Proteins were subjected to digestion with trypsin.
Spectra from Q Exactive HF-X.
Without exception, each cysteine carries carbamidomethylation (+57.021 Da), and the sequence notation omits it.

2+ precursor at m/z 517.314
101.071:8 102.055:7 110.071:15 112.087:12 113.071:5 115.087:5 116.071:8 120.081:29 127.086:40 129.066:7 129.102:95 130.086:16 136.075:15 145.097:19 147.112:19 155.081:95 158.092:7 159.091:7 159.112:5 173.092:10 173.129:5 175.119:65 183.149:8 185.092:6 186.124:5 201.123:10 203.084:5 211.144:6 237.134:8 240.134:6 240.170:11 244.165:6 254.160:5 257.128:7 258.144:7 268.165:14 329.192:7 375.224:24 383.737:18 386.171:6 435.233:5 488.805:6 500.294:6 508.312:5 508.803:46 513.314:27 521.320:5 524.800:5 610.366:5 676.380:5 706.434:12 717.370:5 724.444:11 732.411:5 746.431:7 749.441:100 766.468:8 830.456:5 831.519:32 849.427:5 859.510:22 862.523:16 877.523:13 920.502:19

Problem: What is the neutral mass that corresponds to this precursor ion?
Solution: A neutral mass of 1032.613 Da follows from (m/z − 1.00728) × 2.

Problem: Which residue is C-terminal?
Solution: R, arginine.

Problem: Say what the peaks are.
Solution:
175.119	y1 +R
513.314	y4 +PQL
766.468	y6 +PR
383.737	y6^2+
488.805	y8^2+ +PL
155.081	b2 +GP
268.165	b3 +L
521.320	b5 +PR
746.431	b7 +PQ
859.510	b8 +L
158.092	y1-NH3
749.441	y6-NH3
375.224	y6-NH3^2+
862.523	y7-NH3
127.086	a2
240.170	a3
831.519	a8
508.312	p-H2O^2+
508.803	p-NH3^2+
183.149	internal PL-CO
211.144	internal PL
254.160	internal PR
101.071	imm. Q
112.087	imm. R-NH3

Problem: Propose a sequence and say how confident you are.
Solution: GPLPRPQLR - almost certain